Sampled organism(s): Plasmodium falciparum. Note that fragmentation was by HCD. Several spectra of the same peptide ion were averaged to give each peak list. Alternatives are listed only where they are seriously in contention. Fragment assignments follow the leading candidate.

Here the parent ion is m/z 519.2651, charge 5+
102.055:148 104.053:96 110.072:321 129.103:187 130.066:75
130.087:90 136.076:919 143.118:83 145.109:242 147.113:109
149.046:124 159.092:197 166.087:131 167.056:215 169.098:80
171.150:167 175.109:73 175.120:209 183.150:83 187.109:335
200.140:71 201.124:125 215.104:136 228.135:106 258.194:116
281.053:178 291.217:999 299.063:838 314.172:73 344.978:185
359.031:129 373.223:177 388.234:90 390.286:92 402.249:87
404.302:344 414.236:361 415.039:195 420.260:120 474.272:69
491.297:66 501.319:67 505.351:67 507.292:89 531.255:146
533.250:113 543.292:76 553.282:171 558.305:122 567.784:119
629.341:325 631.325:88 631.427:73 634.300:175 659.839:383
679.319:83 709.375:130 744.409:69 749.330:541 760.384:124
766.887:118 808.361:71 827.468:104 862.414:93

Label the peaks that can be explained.
y1	175.120
y5	827.468
y5++	414.236
y7++	553.282
y9++	631.325
y10++	659.839
y11++	709.375
y12++	766.887
b1	258.194
b2	373.223
b3	474.272
b4	634.300
b5	749.330
b6	862.414
internal-VVD	314.172
Imm-E	102.055
Imm-H	110.072
Imm-Y	136.076
cleaved tag	145.109

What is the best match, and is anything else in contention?
* (+144.10)-LDTC(+57.02)DIVVDVGGVYDHENK(+144.10)R, 99%

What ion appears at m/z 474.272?
Peak at m/z 474.272, assigned b3: the first 3 residues (LDT), charge 1+.

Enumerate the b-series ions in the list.
b1, b2, b3, b4, b5 and b6.